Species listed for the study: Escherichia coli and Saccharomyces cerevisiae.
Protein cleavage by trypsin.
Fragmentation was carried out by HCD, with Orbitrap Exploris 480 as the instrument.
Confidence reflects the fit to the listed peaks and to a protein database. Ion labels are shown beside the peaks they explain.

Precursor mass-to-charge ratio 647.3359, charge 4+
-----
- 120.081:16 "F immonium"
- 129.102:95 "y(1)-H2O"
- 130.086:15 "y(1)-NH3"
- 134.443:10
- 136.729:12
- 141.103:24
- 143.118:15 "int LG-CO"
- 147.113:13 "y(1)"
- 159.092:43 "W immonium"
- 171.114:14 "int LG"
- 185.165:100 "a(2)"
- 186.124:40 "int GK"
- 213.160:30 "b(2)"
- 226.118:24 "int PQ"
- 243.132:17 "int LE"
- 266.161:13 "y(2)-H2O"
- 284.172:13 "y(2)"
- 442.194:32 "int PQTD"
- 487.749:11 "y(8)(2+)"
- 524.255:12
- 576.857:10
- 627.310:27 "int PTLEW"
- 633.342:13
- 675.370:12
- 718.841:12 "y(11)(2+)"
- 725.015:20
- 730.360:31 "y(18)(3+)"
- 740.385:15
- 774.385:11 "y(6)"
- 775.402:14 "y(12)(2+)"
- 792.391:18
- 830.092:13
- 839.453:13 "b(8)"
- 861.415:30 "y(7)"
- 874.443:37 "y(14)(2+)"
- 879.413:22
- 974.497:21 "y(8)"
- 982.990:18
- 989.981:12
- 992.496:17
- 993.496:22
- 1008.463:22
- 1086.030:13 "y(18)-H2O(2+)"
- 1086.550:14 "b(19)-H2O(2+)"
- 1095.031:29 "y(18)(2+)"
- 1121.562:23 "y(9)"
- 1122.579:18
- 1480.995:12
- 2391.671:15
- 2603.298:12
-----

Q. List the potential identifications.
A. VLGKPQTDPTLEWFLSHCHIHK (0.99)

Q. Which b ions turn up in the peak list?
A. b2 and b8.

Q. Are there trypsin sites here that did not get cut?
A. No missed sites.

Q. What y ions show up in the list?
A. y1, y2, y6, y7, y8, y9, y11, y12, y14 and y18.

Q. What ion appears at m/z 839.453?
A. m/z 839.453 is identified as b(8), representing the first 8 residues (VLGKPQTD), charge 1+.